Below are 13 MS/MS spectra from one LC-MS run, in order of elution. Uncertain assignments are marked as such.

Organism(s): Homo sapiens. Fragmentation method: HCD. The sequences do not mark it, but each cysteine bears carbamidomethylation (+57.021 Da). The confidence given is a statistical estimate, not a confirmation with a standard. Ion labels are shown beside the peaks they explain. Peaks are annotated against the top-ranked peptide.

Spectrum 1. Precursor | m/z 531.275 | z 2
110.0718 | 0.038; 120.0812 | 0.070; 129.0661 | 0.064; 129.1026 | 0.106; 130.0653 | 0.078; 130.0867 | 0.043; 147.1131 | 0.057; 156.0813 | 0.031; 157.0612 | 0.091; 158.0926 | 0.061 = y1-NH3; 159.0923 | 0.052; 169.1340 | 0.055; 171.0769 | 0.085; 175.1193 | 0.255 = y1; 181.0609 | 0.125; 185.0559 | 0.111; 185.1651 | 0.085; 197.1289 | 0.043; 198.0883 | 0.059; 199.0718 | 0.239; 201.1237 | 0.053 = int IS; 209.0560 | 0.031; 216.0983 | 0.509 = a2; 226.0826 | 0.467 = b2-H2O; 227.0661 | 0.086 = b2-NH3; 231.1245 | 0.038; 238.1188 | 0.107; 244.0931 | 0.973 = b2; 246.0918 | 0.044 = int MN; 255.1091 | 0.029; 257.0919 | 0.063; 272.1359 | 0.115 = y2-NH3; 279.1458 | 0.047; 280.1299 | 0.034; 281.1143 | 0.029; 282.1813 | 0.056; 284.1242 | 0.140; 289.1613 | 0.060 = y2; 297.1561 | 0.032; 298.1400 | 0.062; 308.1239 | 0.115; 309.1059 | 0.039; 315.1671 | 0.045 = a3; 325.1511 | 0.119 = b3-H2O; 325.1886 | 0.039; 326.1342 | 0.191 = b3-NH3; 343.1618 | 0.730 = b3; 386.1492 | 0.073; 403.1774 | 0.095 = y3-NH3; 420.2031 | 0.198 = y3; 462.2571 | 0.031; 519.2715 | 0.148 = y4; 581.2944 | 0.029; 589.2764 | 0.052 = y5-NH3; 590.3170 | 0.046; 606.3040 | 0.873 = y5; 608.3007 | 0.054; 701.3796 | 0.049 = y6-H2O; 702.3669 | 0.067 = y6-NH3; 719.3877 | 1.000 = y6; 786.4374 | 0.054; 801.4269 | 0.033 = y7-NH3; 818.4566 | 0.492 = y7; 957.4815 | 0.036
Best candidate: NEVISVMNR
ID confidence: confident
Modified residues: none; Theoretical neutral mass: 1060.5335 Da; Explained intensity: 72%; Precursor neutral mass: 1060.535 Da; Stretches of unproven order: N1-E2

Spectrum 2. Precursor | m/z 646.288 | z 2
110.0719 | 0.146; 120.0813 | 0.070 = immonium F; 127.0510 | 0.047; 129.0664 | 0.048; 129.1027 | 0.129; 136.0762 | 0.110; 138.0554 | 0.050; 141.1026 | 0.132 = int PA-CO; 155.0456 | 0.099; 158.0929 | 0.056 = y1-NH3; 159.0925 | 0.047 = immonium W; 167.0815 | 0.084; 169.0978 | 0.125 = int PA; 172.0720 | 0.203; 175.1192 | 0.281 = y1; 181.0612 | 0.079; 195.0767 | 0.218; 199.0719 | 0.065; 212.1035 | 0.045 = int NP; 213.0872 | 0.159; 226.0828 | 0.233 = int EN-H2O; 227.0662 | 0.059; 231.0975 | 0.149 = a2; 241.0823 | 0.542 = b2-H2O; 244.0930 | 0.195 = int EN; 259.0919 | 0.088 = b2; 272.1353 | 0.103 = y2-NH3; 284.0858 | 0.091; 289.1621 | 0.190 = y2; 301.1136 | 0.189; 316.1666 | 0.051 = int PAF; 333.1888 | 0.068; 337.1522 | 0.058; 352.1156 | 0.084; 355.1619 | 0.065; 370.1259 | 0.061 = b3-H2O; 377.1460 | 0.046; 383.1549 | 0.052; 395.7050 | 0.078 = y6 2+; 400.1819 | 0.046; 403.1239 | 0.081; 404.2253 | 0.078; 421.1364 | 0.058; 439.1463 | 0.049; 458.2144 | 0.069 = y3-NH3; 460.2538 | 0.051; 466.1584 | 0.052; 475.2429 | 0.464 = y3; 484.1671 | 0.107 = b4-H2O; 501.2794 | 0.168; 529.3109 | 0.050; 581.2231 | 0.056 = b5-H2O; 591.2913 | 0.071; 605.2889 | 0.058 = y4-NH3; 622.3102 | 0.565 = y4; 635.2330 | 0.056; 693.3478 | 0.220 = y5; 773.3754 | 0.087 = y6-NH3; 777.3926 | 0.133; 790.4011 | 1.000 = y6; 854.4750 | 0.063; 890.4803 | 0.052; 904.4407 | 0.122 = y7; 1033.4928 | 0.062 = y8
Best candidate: EEENPAFWNR
ID confidence: confident
Modified residues: none; Theoretical neutral mass: 1290.5629 Da; Explained intensity: 62%; Precursor neutral mass: 1290.561 Da; Stretches of unproven order: none

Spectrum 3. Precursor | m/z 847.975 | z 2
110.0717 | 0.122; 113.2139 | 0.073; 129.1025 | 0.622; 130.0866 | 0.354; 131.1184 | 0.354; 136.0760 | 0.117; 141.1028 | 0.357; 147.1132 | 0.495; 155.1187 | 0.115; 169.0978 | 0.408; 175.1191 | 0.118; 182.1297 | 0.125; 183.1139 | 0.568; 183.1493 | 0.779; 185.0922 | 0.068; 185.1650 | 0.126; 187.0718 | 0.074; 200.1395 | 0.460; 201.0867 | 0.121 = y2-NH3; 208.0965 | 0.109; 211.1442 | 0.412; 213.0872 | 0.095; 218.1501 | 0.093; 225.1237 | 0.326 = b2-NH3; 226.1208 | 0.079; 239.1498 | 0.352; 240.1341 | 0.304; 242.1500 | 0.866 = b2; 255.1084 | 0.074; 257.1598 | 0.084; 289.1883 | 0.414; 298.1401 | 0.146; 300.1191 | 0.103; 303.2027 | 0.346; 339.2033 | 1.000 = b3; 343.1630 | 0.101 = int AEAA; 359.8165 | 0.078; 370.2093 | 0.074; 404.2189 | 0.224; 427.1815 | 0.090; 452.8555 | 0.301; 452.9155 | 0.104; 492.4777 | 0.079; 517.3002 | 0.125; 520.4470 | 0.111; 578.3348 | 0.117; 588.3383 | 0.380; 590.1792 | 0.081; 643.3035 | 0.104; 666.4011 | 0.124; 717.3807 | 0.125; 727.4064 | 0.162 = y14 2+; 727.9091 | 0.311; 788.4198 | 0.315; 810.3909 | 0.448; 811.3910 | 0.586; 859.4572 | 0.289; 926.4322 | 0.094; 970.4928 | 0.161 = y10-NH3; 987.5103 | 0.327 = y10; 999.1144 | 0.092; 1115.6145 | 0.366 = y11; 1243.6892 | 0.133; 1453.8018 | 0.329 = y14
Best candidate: QIPQLKKAADLAEAAQ
ID confidence: leaning
Close rivals: IQELEKRPPTVQEK (doubtful)
Precursor neutral mass: 1693.935 Da

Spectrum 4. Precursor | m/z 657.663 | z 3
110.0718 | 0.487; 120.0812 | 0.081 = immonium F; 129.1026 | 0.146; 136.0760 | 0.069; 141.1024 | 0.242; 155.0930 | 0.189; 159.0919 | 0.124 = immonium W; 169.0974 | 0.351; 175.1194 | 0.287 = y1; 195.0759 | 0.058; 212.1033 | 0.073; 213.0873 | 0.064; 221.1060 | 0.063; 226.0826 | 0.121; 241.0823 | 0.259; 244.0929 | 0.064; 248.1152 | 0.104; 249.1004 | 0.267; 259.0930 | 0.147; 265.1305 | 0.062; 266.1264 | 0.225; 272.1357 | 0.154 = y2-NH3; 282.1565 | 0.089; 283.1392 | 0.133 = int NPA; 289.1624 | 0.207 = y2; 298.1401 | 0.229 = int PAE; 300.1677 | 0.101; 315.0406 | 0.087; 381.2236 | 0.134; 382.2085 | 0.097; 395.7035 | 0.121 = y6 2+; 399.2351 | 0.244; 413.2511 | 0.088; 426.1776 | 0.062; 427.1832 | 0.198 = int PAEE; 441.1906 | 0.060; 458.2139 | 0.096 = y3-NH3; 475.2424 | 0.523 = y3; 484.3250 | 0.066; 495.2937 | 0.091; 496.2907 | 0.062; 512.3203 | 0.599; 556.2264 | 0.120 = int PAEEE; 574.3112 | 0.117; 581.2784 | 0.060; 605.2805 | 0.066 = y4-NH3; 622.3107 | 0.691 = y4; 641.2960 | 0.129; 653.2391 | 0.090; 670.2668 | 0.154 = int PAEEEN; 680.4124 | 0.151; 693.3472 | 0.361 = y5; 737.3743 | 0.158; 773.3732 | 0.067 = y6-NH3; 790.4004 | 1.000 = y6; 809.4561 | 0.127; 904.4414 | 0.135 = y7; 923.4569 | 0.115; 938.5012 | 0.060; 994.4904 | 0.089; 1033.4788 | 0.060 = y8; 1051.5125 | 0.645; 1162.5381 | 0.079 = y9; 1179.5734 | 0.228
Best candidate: (+42.01)-SLGVIPAEEENPAFWNR
ID confidence: fairly confident
Modified residues: acetylation on the N-terminus; Theoretical neutral mass: 1969.9534 Da; Explained intensity: 42%; Precursor neutral mass: 1969.967 Da; Stretches of unproven order: S1-E8

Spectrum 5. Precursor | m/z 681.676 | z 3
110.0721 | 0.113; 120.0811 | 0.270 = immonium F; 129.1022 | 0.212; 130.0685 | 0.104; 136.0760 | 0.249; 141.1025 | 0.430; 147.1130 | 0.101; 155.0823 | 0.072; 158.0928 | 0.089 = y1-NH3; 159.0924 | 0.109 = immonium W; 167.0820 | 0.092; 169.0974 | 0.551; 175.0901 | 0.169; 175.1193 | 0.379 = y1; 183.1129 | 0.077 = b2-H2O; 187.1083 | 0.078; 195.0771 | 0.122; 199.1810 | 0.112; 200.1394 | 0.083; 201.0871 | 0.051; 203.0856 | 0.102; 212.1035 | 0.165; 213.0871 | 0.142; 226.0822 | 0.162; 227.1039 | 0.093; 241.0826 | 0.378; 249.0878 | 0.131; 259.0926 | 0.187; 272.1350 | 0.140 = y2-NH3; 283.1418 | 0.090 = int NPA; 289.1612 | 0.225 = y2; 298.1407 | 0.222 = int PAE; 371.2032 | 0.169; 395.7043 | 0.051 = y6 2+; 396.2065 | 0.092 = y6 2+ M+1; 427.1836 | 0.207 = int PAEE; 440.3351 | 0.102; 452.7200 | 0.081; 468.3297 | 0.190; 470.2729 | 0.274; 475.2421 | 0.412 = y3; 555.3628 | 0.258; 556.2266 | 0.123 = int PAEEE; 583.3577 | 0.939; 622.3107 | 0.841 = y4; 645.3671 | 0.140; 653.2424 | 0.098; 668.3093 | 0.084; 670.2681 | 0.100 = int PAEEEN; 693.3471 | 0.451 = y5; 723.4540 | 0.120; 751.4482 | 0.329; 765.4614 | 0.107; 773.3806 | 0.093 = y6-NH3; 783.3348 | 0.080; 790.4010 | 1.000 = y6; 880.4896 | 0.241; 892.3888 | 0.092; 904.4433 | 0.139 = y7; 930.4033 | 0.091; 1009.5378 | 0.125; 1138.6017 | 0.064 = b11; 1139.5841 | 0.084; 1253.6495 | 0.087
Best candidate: LSLGVIPAEEENPAFWNR picked at isotope +1
ID confidence: leaning
Close rivals: LSLGVIPAEEEN(+0.98)PAFWNR (doubtful)
Precursor neutral mass: 2042.006 Da (M+1 peak)

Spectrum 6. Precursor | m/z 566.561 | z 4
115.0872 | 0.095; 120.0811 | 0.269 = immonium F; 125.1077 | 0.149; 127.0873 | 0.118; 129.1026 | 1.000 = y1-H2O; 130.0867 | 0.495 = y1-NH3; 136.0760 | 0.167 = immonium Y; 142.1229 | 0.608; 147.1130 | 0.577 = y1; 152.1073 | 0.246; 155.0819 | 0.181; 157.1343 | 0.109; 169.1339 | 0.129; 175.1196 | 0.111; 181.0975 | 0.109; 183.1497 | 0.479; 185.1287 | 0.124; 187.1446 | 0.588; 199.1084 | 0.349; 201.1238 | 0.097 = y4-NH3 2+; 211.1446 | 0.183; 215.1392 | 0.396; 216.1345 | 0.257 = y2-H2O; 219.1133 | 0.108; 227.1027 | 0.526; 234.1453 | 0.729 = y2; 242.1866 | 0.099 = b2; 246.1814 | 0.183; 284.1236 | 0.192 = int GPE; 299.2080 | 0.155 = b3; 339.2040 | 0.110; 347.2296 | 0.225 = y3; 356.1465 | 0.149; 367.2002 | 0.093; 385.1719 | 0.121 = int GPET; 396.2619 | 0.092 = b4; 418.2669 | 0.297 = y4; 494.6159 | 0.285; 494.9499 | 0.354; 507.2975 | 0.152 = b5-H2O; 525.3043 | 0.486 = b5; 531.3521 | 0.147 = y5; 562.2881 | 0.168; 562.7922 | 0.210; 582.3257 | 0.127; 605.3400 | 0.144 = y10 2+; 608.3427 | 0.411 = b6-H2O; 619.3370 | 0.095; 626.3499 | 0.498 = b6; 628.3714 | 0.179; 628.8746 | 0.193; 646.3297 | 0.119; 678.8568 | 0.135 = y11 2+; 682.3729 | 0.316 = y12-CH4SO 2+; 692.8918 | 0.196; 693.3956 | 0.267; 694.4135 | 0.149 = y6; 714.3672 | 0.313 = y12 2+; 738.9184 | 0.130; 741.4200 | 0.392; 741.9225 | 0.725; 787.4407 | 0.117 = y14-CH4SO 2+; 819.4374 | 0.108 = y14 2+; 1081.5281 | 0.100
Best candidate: KLGPETPLAM(+15.99)DRFPYLALSK
ID confidence: confident
Modified residues: oxidation on M10; Theoretical neutral mass: 2262.2082 Da; Explained intensity: 47%; Precursor neutral mass: 2262.215 Da; Stretches of unproven order: K1-L2, P7-L8, D11-P14

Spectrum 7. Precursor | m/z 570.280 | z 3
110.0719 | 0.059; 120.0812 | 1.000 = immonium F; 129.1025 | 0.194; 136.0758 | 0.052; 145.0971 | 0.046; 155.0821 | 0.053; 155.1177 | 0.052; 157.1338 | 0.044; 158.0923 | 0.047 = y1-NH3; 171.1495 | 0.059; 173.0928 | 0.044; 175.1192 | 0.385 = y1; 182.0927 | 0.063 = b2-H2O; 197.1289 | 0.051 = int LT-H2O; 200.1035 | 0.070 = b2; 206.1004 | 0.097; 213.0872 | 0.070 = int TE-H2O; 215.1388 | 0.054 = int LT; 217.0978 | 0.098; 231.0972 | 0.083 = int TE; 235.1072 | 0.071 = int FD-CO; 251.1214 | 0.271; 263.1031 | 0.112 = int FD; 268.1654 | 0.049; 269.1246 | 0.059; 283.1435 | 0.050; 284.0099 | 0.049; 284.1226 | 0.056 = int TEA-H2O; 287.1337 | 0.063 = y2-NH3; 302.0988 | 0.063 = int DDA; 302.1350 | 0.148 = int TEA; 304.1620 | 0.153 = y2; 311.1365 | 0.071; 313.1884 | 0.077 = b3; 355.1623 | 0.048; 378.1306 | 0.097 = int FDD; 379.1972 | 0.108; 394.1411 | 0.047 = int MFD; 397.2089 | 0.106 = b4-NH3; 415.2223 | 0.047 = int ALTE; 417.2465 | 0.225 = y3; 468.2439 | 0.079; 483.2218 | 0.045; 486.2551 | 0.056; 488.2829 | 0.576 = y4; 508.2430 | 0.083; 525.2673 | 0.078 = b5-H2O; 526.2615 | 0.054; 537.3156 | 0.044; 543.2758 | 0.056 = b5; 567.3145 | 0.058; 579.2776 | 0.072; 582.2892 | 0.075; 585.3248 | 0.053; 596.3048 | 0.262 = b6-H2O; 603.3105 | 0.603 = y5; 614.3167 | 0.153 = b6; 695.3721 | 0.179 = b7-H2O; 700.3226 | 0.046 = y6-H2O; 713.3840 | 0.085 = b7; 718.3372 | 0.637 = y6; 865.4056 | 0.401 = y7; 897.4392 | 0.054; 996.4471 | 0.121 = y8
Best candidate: QALTEAVMFDDAIER
ID confidence: confident
Modified residues: none; Theoretical neutral mass: 1707.8138 Da; Explained intensity: 74%; Precursor neutral mass: 1707.818 Da; Stretches of unproven order: Q1-A2, T4-E5

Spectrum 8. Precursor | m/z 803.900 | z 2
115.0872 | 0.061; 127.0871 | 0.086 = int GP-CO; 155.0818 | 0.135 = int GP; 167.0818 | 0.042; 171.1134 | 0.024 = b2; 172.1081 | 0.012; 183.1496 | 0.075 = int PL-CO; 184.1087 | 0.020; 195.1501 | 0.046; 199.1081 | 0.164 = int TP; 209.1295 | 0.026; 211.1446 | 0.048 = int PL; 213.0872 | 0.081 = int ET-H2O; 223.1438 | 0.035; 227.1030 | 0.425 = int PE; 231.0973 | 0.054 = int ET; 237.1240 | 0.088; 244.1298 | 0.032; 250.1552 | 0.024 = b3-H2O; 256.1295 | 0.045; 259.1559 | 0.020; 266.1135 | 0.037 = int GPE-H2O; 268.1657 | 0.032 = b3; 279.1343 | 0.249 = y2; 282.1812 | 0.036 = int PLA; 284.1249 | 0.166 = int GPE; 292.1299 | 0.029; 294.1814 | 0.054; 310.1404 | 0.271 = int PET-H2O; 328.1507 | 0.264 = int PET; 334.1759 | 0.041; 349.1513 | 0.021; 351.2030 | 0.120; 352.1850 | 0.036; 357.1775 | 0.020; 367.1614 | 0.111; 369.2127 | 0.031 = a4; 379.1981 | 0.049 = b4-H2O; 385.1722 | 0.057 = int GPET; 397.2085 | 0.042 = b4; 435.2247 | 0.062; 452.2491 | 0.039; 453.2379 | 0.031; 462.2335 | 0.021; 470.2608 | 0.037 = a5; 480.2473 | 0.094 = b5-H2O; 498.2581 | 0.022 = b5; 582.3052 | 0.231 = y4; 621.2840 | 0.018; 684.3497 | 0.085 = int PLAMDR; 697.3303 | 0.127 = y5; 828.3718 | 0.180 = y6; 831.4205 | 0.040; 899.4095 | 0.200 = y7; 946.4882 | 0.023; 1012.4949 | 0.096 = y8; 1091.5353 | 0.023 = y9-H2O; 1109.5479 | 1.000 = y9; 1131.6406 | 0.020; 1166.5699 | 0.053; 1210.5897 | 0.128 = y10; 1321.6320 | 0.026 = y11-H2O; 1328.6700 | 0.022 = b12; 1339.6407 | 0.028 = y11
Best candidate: LGPETPLAMDRFPY
ID confidence: confident
Modified residues: none; Theoretical neutral mass: 1605.7861 Da; Explained intensity: 80%; Precursor neutral mass: 1605.785 Da; Stretches of unproven order: L1-G2, R11-F12, P13-Y14

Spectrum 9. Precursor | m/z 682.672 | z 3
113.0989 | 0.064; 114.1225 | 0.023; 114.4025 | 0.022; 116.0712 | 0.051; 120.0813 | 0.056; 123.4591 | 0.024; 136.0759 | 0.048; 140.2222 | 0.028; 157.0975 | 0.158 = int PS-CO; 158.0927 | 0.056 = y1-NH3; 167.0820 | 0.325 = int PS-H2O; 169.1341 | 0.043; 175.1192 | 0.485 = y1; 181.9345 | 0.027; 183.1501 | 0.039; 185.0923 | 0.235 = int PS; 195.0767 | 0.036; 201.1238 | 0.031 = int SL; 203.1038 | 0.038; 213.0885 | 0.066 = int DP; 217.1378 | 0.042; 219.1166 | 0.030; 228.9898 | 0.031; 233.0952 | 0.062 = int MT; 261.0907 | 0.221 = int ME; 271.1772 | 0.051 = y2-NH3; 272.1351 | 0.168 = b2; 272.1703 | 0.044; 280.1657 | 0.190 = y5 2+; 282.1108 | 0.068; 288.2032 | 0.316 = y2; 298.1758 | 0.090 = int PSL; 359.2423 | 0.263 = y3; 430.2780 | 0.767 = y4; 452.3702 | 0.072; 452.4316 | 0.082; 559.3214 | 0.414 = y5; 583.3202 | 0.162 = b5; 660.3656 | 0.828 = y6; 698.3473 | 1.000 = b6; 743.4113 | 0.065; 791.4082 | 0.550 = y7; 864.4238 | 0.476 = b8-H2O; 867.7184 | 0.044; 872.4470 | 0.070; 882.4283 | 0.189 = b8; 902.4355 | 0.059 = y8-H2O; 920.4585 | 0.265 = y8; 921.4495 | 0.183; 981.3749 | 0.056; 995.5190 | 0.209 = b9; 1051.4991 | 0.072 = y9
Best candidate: RDPTLDPSLMEMTEAALR
ID confidence: confident
Modified residues: none; Theoretical neutral mass: 2044.9922 Da; Explained intensity: 86%; Precursor neutral mass: 2044.994 Da; Stretches of unproven order: R1-D2, P3-L5, P7-S8

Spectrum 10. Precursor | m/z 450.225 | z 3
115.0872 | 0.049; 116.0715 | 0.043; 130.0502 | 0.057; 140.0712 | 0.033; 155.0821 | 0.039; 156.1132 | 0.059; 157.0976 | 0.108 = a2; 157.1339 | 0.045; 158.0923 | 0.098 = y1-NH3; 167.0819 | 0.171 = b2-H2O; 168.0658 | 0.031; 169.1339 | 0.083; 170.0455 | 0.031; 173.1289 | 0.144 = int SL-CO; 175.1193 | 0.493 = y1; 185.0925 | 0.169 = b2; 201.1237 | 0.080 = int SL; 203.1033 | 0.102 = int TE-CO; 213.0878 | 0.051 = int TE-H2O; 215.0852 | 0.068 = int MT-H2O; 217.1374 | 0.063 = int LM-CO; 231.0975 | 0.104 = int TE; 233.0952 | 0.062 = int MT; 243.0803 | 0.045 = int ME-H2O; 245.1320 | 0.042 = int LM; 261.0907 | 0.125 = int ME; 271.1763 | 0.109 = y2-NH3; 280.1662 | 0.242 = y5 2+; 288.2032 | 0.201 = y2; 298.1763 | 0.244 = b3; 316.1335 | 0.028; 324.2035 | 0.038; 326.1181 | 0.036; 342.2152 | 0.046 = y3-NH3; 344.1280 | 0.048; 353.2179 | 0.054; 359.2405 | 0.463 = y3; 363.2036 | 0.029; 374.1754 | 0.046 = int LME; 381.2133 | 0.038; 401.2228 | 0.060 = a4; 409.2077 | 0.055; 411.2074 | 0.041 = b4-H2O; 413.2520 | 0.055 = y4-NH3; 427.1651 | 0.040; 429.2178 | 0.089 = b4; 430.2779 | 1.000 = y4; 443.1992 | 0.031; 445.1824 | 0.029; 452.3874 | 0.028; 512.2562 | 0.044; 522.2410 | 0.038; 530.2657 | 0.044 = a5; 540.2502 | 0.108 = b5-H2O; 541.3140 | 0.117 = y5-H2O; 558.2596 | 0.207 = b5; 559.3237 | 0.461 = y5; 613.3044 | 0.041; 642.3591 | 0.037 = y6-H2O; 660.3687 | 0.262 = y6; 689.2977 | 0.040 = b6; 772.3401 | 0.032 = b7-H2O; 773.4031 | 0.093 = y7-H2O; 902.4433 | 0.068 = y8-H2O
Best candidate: PSLMEMTEAALR
ID confidence: confident
Modified residues: none; Theoretical neutral mass: 1347.6527 Da; Explained intensity: 85%; Precursor neutral mass: 1347.653 Da; Stretches of unproven order: P1-S2

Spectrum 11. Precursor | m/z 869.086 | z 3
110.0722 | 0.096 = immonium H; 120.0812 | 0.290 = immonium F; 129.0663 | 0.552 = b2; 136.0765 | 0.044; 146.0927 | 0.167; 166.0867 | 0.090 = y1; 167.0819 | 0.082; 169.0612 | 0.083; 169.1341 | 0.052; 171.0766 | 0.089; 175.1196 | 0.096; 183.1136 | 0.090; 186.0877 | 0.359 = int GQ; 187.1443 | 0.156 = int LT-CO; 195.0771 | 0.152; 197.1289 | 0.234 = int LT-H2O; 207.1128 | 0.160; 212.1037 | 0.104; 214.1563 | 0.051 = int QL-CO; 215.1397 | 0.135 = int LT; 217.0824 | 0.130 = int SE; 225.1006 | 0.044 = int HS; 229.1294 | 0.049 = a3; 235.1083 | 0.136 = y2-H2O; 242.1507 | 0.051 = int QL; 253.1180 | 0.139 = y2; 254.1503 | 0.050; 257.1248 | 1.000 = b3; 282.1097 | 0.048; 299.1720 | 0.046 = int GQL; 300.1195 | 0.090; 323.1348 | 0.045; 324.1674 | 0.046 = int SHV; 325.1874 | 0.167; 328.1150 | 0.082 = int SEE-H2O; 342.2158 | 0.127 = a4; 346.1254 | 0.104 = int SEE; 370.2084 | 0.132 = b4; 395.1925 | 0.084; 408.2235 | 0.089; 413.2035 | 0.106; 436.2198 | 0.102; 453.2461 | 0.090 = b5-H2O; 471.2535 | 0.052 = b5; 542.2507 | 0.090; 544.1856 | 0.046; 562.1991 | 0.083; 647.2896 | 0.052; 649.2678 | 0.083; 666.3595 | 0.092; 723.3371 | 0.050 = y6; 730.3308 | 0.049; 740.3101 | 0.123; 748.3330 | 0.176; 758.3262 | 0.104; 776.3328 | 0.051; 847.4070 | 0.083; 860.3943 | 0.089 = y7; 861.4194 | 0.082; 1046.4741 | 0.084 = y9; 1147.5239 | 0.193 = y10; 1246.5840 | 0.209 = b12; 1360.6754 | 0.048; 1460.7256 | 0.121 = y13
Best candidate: AGQLTSEEDTLTLVTADHSHVFSF
ID confidence: confident
Modified residues: none; Theoretical neutral mass: 2604.2344 Da; Explained intensity: 62%; Precursor neutral mass: 2604.236 Da; Stretches of unproven order: A1-G2, S6-L11, L13-V14, A16-D17, S19-F22

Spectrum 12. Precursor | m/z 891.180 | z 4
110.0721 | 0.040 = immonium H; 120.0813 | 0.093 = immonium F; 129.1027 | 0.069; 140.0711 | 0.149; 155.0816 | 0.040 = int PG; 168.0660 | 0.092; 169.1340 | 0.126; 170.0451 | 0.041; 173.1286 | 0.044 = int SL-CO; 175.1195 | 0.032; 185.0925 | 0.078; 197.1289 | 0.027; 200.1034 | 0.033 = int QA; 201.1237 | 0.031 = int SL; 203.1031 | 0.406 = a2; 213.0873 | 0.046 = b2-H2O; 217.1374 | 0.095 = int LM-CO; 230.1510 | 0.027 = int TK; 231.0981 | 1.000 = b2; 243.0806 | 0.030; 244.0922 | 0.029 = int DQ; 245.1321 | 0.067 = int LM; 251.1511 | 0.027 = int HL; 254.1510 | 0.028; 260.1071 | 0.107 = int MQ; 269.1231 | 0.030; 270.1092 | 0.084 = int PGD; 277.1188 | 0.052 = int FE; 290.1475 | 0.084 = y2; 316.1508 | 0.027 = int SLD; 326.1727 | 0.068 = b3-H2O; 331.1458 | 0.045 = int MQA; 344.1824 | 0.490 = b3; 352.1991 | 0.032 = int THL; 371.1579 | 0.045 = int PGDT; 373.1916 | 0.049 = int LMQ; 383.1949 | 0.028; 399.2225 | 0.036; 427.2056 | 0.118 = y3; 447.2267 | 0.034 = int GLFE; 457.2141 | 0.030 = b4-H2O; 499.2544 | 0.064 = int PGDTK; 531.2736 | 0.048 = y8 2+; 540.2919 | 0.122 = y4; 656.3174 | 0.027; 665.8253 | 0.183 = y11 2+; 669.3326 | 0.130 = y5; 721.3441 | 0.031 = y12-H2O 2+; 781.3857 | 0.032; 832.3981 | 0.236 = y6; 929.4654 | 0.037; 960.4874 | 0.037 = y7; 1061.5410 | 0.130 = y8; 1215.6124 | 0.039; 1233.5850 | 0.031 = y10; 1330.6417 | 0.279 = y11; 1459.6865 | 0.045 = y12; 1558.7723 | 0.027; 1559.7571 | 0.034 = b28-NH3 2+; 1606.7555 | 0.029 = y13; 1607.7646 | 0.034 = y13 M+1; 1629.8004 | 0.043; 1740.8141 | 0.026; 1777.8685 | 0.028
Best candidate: TELMQASLDQSVTHLMGLFEPGDTKYEIHRD
ID confidence: fairly confident
Modified residues: none; Theoretical neutral mass: 3560.6916 Da; Explained intensity: 82%; Precursor neutral mass: 3560.691 Da; Stretches of unproven order: T1-E2, M4-L18, G22-D23, R30-D31

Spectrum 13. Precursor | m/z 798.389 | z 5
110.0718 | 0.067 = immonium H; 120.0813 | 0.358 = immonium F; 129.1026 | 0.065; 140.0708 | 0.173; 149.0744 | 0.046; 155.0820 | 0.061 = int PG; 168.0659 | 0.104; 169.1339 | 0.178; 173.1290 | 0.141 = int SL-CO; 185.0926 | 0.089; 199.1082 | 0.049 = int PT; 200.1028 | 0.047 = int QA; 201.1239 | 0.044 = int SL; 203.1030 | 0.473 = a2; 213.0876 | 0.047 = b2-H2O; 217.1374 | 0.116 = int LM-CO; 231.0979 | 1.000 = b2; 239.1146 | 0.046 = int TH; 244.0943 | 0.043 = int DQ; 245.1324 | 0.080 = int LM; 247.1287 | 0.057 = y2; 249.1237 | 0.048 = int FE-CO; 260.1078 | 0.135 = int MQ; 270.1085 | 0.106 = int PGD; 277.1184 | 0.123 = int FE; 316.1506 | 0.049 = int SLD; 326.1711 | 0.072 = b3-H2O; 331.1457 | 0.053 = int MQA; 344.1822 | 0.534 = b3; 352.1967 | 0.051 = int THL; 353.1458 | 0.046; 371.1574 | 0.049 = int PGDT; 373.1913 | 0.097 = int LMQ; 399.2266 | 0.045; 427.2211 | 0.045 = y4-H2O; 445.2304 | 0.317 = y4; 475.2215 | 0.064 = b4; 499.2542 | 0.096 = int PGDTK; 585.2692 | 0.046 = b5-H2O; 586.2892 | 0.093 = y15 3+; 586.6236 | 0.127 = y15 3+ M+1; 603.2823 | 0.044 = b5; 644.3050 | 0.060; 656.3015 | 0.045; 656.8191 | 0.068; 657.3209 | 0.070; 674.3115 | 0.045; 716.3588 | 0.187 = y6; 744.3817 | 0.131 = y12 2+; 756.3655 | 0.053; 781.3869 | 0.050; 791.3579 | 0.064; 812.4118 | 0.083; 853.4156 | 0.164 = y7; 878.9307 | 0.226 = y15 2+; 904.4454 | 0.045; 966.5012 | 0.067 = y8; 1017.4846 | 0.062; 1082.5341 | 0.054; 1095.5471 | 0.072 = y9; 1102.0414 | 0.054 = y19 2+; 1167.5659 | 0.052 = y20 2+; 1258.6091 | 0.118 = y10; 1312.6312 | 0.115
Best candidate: TELMQASLDQSVTHLMGLFEPGDTKYEIHRDPTLD
ID confidence: fairly confident
Modified residues: none; Theoretical neutral mass: 3986.9030 Da; Explained intensity: 79%; Precursor neutral mass: 3986.909 Da; Stretches of unproven order: T1-E2, A6-L15, G17-E20, P21-D23, T24-K25, R30-D31, P32-T33, L34-D35